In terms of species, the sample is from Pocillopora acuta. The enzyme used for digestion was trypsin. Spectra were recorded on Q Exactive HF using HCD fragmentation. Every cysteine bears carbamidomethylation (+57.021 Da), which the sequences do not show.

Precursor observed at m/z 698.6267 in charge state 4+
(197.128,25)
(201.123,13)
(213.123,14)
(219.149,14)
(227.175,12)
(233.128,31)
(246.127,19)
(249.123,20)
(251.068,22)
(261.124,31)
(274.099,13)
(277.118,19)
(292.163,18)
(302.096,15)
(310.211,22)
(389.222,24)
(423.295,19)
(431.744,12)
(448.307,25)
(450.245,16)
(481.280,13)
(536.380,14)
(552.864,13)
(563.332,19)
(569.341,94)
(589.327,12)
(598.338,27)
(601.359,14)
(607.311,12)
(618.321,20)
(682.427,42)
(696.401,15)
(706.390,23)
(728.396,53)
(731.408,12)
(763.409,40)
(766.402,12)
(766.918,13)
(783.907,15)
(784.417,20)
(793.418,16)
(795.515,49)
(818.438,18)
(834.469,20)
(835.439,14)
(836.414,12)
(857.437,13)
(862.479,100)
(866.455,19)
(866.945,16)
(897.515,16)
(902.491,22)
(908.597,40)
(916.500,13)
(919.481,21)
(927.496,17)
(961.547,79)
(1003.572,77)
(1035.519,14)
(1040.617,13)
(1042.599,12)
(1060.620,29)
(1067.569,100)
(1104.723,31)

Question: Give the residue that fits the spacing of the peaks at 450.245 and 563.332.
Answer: The residue matching the gap of 113.087 is leucine or isoleucine (L/I), residue mass 113.084.

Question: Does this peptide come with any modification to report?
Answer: Yes. What should be reported: oxidation on M19.

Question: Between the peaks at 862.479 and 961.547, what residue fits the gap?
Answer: That is a gap of 99.068, so it matches valine (V) (residue mass 99.068).

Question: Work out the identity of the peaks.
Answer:
b2	227.175
internal PYK	389.222
b8 2+	431.744
y4	450.245
b9 2+	481.280
y5	563.332
y10 2+	598.338
y12-CH4SO 2+	696.401
b6	706.390
y12 2+	728.396
b7	763.409
y13-H2O 2+	783.907
y7	857.437
b8	862.479
y14 2+	866.455
b16-H2O 2+	902.491
b9	961.547
y9-CH4SO	1003.572
b10-H2O	1042.599
b10	1060.620
y9	1067.569

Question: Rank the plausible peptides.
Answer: {"LLHDQVGVVVFEPYKPLFM[+15.9949]LAFGR": "90%"}

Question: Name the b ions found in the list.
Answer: b2, b6, b7, b8, b9 and b10.